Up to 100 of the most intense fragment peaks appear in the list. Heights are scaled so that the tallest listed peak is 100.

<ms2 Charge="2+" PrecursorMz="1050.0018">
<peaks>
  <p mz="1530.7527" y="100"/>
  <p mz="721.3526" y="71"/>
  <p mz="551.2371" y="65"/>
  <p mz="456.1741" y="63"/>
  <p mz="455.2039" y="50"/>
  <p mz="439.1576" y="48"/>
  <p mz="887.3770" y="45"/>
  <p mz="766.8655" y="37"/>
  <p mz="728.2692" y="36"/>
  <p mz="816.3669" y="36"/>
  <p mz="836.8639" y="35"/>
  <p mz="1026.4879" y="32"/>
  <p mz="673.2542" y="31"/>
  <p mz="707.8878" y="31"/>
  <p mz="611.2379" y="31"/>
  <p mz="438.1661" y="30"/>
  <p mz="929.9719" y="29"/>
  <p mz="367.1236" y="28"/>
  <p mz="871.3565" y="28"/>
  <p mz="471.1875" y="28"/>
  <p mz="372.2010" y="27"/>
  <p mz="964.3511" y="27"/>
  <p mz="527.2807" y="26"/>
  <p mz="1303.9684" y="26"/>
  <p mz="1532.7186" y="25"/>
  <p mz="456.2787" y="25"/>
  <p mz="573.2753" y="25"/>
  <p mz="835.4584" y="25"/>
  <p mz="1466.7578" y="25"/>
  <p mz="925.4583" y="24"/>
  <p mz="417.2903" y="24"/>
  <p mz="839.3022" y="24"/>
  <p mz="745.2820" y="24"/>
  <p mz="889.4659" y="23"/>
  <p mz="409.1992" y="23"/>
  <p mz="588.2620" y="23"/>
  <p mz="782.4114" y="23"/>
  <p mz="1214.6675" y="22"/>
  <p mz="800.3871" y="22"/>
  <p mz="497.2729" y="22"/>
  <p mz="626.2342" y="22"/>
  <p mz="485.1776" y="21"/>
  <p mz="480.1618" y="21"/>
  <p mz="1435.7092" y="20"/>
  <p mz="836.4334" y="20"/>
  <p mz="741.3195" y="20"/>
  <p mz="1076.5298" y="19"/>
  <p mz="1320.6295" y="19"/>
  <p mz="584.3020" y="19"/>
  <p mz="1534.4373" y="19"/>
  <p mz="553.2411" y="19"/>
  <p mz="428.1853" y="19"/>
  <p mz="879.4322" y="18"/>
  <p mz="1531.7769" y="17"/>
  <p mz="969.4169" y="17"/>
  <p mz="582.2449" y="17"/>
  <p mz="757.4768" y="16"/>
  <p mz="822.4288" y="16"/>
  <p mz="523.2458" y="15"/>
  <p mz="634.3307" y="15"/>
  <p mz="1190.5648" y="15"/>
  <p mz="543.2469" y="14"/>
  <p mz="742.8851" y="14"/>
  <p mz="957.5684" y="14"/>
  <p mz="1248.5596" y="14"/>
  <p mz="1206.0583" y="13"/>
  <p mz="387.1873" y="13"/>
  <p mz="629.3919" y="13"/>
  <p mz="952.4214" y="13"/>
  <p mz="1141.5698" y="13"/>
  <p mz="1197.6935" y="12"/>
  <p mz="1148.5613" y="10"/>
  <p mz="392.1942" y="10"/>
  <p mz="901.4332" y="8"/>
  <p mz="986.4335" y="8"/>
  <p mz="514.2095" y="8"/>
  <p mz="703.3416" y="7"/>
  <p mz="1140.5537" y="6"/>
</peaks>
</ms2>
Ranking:
* [Gln->pyro-Glu]-QEQSLPIDENQLSLEMNK | 0.90
Theoretical neutral mass: 2097.9888 Da
Matched intensity: 24%
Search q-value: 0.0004
Protein: Neprilysin (Mme, Q61391)
Position in protein: 258-275
Observed mass: 2097.989 Da
Order not fixed by the main ion series: Q1-E2, Q3-S4, P6-I7, D8-E9, N10-L12, L14-E15, M16-K18
Labelled peaks:
m/z 392.19: y3
m/z 438.17: b4-H2O
m/z 456.17: b4
m/z 551.24: b5-H2O
m/z 634.33: y5
m/z 703.34: y6-H2O
m/z 721.35: y6
m/z 822.43: y14²⁺
m/z 929.97: y16²⁺
m/z 1076.53: y9
m/z 1248.56: b11-NH3
m/z 1320.63: y11
m/z 1530.75: y13

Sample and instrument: Species: Mus musculus. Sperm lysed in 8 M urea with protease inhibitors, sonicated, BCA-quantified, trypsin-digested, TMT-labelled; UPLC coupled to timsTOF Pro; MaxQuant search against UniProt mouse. The proteins had been digested by trypsin. MS/MS acquired on timsTOF Pro. Fragments with a clear isotope pattern were recalculated as singly charged ions.